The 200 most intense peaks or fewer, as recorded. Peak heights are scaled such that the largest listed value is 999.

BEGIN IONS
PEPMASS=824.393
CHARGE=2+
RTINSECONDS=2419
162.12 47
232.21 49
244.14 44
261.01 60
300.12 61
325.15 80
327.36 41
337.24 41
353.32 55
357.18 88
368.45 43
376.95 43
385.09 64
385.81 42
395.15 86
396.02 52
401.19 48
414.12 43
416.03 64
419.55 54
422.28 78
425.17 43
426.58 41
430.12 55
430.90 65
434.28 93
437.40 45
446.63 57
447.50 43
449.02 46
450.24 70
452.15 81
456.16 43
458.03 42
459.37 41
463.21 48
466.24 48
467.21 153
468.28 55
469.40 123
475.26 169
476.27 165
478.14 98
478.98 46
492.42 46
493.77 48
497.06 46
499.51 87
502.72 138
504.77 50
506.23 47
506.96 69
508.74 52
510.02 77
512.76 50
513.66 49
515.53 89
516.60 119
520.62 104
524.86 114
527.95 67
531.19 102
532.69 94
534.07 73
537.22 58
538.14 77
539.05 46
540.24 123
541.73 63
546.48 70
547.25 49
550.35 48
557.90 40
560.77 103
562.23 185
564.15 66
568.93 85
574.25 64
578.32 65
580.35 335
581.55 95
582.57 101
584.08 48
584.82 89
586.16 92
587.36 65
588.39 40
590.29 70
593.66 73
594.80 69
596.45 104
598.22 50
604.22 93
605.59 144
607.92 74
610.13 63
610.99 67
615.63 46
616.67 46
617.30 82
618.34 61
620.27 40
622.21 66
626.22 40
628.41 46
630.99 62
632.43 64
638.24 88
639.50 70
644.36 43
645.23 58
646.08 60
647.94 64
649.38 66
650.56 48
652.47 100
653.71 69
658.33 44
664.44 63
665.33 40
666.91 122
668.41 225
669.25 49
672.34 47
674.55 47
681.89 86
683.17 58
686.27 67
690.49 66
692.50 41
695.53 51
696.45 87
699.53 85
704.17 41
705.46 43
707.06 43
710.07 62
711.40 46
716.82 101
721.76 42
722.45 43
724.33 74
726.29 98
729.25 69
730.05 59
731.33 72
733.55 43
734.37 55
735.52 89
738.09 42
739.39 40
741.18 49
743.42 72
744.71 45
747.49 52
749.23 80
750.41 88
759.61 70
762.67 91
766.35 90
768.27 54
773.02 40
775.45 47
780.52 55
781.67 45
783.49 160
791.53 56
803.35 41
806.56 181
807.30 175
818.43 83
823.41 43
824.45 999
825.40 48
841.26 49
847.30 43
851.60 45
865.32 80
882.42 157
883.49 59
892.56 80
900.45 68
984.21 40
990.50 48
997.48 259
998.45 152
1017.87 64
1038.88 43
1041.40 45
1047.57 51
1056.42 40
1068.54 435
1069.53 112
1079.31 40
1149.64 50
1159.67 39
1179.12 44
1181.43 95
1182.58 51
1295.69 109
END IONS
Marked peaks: 1068.54 [y10] | 580.35 [b6] | 997.48 [y9] | 668.41 [y6] | 783.49 [y7] | 882.42 [y8] | 467.21 [b5] | 998.45 [y9 isotope] | 1069.53 [y10 isotope] | 1295.69 [y12] | 766.35 [b8 or y7-NH3] | 450.24 [b5-NH3] | 883.49 [y8 isotope] | 468.28 [b5 isotope] | 353.32 [b4] | 669.25 [y6 isotope] | 232.21 [y2] | 466.24 [y4]
Possible identities:
1. (-17.03)-QAGLNLADVDMAAYGR (confident, 99%)
Modifications: cyclisation to pyroglutamate on the N-terminus
Formula: C70H110N20O24S
Matched intensity: 16%
Bond coverage: 9 of 15
Neutral mass: 1646.771 Da

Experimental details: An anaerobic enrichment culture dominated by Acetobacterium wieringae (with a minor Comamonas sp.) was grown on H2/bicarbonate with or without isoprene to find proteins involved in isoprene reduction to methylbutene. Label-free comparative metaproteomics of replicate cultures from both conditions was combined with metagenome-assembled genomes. Recorded for this sample: organism: enrichment culture (Acetobacterium wieringae and Comamonas sp.); material: cells; medium: H2/bicarbonate minimal medium; treatment: isoprene; time: 10 days. Protease used: trypsin. Measured on Orbitrap Fusion Lumos (HCD). The fragment scans are low resolution (about ±0.5 m/z).